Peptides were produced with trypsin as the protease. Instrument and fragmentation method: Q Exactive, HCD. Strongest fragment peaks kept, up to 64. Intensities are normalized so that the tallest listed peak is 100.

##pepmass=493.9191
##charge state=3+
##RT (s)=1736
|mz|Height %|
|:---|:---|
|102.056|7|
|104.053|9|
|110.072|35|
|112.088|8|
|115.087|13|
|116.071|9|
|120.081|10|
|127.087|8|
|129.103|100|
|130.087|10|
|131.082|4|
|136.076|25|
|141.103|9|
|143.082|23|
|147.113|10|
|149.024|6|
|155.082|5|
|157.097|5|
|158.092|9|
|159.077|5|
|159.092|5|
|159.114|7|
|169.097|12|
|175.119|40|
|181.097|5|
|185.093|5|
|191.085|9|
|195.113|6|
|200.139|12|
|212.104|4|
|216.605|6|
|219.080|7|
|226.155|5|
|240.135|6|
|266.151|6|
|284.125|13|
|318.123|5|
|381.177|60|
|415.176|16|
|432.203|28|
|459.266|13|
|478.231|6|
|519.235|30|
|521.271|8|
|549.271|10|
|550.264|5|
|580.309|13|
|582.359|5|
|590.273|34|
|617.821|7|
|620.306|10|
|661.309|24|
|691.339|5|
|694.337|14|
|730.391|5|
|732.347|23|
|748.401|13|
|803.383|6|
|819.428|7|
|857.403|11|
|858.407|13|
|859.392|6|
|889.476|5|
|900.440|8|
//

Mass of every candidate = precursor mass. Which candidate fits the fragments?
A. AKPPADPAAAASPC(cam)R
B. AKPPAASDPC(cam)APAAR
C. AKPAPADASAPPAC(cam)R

Choice A (AKPPADPAAAASPC(cam)R).

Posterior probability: 99%
Ion assignments: 112.09 R-17 immonium | 158.09 y1-17 | 175.12 y1 | 200.14 b2 | 216.61 y3^2 | 240.14 internal PAA | 266.15 internal PPA | 284.13 internal PAD | 318.12 y2-17 | 381.18 internal PPAD | 415.18 y3-17 | 432.20 y3 | 478.23 internal PPADP | 519.24 y4 | 549.27 internal PPADPA | 580.31 b6 | 590.27 y5 | 661.31 y6 | 730.39 b8-18 | 732.35 y7 | 748.40 b8 | 803.38 y8 | 900.44 y9